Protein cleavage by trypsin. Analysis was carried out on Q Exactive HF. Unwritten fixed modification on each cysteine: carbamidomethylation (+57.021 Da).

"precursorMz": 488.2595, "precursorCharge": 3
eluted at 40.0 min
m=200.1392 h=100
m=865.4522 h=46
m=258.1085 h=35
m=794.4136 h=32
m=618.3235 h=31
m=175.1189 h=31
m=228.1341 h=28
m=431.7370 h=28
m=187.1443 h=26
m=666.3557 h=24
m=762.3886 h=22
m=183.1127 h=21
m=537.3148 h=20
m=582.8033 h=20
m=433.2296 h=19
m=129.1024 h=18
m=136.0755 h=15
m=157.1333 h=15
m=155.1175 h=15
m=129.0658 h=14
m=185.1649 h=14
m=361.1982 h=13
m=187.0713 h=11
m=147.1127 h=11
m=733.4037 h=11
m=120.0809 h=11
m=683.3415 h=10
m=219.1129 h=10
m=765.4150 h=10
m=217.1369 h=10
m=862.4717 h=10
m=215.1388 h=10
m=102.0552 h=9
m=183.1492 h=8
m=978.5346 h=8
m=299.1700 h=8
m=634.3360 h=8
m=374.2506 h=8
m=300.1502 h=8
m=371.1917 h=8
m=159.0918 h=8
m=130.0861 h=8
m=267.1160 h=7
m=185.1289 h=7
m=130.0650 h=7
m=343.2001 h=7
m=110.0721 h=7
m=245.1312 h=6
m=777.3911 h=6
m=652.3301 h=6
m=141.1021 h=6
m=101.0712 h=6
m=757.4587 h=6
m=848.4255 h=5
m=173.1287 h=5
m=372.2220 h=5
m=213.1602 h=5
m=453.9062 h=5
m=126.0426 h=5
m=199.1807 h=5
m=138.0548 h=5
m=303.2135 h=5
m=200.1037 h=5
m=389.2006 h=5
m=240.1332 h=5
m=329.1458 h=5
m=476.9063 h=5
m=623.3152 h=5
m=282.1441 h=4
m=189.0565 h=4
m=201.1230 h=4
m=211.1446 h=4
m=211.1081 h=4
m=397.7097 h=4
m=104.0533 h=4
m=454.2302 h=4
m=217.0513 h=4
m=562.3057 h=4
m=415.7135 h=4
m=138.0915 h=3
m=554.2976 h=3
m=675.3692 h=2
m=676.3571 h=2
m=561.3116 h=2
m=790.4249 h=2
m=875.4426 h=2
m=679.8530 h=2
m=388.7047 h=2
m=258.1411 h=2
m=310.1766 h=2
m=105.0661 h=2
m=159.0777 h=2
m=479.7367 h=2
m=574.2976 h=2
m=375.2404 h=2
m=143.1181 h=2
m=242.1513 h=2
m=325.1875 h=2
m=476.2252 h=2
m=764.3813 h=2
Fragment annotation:
m/z 200.1392: a2
m/z 865.4522: y7
m/z 258.1085: int. QE
m/z 794.4136: y6
m/z 618.3235: y11^2
m/z 175.1189: y1
m/z 228.1341: b2
m/z 666.3557: y5
m/z 537.3148: y4
m/z 582.8033: y10^2
m/z 433.2296: y7^2
m/z 136.0755: imm. Y
m/z 157.1333: int. LA-28
m/z 129.0658: int. AG
m/z 187.0713: int. GE
m/z 102.0552: imm. E
m/z 978.5346: y8
m/z 299.1700: b3
m/z 374.2506: y3
m/z 371.1917: int. LAGE
m/z 185.1289: int. LA
m/z 777.3911: y6-17
m/z 652.3301: b7-17
m/z 101.0712: imm. Q
m/z 848.4255: y7-17
m/z 303.2135: y2
m/z 200.1037: int. AQ
m/z 389.2006: y6-17^2
m/z 329.1458: int. AQE
m/z 282.1441: b3-17
m/z 211.1081: b2-17
m/z 397.7097: y6^2
m/z 554.2976: y9^2
m/z 388.7047: y6-18^2
m/z 159.0777: int. GE-28
m/z 242.1513: int. LAG
Proposed sequence: NLAGEIAQEYAKR
Chance of being right: 0.99
Next best: none
Molecular formula: C63H103N19O21; Monoisotopic mass: 1461.7576 Da; Mass error: -0.6 ppm; Cleavages seen: 11 of 12; Measured neutral mass: 1461.757 Da; Order taken from the database: N1-L2